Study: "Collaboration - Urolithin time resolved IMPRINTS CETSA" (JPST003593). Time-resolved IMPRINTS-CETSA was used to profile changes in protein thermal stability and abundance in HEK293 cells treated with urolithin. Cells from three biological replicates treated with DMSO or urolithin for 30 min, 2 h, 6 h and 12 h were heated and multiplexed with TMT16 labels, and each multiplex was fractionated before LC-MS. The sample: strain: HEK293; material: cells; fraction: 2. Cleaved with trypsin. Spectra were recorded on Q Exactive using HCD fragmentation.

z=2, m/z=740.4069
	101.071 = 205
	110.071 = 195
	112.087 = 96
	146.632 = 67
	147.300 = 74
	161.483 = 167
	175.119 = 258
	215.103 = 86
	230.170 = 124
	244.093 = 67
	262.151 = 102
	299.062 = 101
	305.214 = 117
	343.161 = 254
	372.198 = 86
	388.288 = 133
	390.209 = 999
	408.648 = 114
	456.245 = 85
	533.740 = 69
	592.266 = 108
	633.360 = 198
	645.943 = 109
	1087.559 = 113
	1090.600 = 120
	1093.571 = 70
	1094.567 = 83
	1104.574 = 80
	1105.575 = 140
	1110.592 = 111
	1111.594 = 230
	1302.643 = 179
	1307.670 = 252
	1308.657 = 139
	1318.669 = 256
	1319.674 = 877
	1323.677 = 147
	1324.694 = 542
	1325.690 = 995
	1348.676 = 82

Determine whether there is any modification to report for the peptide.
Yes, this peptide has a TMTpro tag on K5.

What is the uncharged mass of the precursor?
By the relation M = (m/z − 1.00728) × 2, M is 1478.799 Da.

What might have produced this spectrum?
1) VDQLK[+304.2071]SDQSR (0.99)

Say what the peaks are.
- immonium Q, 101.071
- immonium R-NH3, 112.087
- y1, 175.119
- b2, 215.103
- y2, 262.151
- tag ion, 305.214
- b3, 343.161
- y3-H2O, 372.198
- y3, 390.209
- b4, 456.245
- y5, 592.266
- y8²⁺, 633.360
- b7, 1090.600

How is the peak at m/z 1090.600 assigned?
The peak at m/z 1090.600 comes from b7, that is, the first 7 residues (VDQLKSD), charge 1+.

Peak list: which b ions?
b2, b3, b4 and b7.

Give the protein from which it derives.
Keratin, type II cytoskeletal 1 (KRT1, P04264), residues 242 to 251.

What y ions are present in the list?
y1, y2, y3, y5 and y8.